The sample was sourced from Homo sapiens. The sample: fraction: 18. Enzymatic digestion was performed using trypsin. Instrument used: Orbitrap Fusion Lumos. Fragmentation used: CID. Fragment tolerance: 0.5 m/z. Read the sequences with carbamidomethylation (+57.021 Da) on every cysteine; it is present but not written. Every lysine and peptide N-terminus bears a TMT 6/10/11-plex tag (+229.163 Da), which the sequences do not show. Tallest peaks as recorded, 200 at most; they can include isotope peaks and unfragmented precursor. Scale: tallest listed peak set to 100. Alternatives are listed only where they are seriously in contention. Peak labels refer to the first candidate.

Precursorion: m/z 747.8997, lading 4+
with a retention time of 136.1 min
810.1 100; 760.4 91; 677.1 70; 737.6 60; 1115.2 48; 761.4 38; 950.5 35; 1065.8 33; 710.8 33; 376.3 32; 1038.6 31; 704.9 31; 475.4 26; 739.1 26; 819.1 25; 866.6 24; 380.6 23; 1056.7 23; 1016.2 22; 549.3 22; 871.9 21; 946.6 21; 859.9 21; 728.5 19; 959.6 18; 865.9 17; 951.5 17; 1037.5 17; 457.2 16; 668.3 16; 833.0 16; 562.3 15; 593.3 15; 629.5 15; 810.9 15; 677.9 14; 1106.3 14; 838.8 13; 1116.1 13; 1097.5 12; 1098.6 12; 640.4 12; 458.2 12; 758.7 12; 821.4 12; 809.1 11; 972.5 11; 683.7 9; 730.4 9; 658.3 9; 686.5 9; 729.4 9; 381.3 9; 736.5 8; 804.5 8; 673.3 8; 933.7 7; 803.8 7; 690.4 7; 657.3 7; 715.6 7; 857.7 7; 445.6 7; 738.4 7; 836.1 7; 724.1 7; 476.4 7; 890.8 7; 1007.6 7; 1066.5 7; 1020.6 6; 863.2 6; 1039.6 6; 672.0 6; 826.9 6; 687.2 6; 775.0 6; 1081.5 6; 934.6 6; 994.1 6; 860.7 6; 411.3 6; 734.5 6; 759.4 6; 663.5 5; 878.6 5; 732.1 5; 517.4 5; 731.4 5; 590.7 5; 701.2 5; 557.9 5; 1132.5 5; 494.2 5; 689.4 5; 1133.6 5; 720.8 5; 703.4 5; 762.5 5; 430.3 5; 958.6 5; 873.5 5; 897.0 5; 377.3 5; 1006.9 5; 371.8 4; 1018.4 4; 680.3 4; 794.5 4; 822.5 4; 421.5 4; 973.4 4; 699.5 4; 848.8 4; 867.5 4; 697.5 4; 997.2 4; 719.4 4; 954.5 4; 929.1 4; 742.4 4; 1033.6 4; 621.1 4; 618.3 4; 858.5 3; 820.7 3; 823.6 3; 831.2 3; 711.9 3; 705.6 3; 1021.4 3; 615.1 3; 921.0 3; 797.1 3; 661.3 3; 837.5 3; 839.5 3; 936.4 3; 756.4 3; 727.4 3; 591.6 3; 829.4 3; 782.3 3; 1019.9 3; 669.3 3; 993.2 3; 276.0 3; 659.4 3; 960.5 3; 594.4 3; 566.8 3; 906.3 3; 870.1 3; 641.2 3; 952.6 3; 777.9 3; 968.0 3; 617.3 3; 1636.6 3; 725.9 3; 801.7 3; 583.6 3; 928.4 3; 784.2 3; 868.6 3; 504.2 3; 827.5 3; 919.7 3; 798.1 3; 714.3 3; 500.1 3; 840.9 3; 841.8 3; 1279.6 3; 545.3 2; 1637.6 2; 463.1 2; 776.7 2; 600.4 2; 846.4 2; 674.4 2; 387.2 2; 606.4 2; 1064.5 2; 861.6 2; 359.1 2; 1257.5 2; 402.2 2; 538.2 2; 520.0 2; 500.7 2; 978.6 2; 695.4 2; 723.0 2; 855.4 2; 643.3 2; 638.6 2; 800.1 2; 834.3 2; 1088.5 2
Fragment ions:
376.3 y1
475.4 y2
562.3 y3
663.5 y4
760.4 y5
958.6 y7
677.1 y11 2+
758.7 y12 2+
809.1 y13 2+
866.6 y14 2+
946.6 y15 2+
457.2 b2
658.3 b4
821.4 b5
950.5 b6
1097.5 b7
629.5 b8 2+
737.6 b10 2+
819.1 b11 2+
959.6 b14 2+
1016.2 b15 2+
1065.8 b16 2+
1115.2 b17 2+
640.4 b4-H2O
810.1 b11-H2O 2+
1056.7 b16-H2O 2+
1106.3 b17-H2O 2+
377.3 y1 isotope
476.4 y2 isotope
641.2 b4-H2O isotope
659.4 b4 isotope
761.4 y5 isotope
822.5 b5 isotope
951.5 b6 isotope
Call: INSNYEFCDTYPAIIVVPTSVK (very strong)
Molecular formula: C131[13C]8H216N28[15N]2O40S; Precursor mass error: -0.8 ppm; Share of listed intensity explained: 46%; Bonds covered: 17 of 21; Source protein: Phosphatidylinositol-3-phosphate phosphatase MTMR1 (MTMR1, Q13613); Species: Homo sapiens; Precursor neutral mass: 2987.570 Da; Order not fixed by the main ion series: I1-N2, S3-N4, P12-I14